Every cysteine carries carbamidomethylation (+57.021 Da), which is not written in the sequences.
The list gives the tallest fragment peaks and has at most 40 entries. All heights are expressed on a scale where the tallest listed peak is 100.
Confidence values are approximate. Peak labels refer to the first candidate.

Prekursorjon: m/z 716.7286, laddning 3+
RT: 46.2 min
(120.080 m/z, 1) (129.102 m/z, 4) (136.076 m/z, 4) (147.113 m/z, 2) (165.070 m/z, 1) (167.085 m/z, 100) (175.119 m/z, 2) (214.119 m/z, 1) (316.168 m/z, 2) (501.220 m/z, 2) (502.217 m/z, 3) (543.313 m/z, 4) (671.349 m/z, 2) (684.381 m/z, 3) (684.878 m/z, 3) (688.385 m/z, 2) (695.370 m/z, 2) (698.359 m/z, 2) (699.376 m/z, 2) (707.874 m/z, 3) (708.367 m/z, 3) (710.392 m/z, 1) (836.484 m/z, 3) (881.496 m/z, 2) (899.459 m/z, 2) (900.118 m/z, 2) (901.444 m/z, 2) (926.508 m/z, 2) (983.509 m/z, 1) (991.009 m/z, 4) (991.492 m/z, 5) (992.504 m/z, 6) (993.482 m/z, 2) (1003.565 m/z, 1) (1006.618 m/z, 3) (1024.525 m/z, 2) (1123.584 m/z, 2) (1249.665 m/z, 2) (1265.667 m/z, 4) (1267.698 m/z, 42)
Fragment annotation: 147.113 [y1 +K], 543.313 [y5], 1024.525 [y10], 1123.584 [y11 +V], 671.349 [b6], 926.508 [b9 +VVG], 129.102 [y1-H2O]
Best hit: KCVPSVVVGVVGMGHVPGIEK, 90%
Molecular formula: C95H162N26O26S2
Theoretical neutral mass: 2147.1595 Da
Intensity explained: 8%
From protein: TraB domain-containing protein (TRABD, Q9H4I3)
Species: Homo sapiens
Precursor neutral mass: 2147.164 Da
Order taken from the database: K1-V6, V7-G9, G12-V16, P17-E20

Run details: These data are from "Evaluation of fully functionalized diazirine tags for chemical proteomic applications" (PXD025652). This one is from Homo sapiens. Proteolysis was carried out with trypsin. Run on Orbitrap Fusion Lumos, fragmented with HCD.